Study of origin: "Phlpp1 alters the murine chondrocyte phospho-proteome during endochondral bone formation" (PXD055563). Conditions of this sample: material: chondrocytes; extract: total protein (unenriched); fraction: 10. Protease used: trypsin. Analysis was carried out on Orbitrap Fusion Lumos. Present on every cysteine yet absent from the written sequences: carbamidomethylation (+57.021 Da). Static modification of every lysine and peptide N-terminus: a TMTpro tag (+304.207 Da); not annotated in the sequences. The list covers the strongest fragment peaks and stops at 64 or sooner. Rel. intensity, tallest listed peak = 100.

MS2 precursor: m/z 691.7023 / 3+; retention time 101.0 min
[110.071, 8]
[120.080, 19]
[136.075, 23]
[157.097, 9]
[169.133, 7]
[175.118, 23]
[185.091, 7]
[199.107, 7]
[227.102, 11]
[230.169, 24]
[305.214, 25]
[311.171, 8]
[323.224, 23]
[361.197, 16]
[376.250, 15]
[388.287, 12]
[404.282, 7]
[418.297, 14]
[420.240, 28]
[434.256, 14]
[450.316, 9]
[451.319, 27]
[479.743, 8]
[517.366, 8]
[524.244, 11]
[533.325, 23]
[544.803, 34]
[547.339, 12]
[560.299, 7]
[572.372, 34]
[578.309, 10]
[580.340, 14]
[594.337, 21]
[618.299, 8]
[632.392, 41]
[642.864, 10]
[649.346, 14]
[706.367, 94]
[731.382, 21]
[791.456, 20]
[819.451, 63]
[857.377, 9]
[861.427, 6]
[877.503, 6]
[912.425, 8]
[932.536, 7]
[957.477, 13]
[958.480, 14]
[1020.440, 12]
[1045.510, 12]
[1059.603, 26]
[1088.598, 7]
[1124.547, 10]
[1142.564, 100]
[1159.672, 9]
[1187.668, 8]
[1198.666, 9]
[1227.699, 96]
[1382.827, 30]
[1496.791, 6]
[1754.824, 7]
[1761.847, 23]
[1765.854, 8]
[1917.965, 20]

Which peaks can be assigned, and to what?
[(175.12, "y1"), (305.21, "cleaved tag"), (361.20, "y2"), (420.24, "b1"), (560.30, "b3-H2O"), (578.31, "b3"), (618.30, "y4"), (649.35, "b4"), (706.37, "b5"), (731.38, "y5"), (791.46, "a6"), (819.45, "b6"), (932.54, "b7"), (957.48, "y7"), (958.48, "y7 M+1")]

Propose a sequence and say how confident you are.
* N[Deamidated]GTAGLIPSPELQEWR	near certain